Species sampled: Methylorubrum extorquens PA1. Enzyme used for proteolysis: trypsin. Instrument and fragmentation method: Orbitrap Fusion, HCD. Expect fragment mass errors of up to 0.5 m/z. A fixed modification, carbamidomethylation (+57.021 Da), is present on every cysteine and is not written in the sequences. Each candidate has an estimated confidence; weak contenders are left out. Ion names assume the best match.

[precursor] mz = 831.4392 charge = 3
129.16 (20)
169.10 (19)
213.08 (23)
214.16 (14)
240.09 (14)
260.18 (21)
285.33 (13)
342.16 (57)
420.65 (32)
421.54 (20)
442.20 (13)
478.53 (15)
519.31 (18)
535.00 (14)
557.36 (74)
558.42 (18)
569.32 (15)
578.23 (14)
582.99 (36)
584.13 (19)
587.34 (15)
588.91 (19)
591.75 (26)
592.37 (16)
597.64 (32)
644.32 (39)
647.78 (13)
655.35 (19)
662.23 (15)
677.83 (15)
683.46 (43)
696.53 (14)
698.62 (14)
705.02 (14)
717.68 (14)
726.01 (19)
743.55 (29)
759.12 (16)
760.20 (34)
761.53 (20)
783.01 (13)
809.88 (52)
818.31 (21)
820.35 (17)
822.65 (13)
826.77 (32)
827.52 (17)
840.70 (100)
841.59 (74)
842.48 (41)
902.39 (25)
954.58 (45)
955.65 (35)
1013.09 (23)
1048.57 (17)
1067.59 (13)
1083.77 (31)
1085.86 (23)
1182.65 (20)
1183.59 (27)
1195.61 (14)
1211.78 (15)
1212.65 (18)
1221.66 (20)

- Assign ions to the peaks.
  y1-H2O 129.16 | y2 260.18 | y5 557.36 | y5+i 558.42 | b11-H2O^2 582.99 | b11^2 591.75 | y6 644.32 | b6 683.46 | b13-H2O^2 696.53 | y7 743.55 | y8-H2O 822.65 | y15^2 826.77 | y8 840.70 | y9 954.58 | b20^2 1067.59 | y10 or y20^2 1083.77 | b11 1182.65 | y11 1211.78

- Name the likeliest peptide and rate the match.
  GRLEQVGTPDEVQENPVSPTVLK
Confidence: high

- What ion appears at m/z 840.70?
  mz=840.70; ion=y8; description=the last 8 residues (PVSPTVLK), charge 1+

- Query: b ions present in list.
  b6, b11 and b20.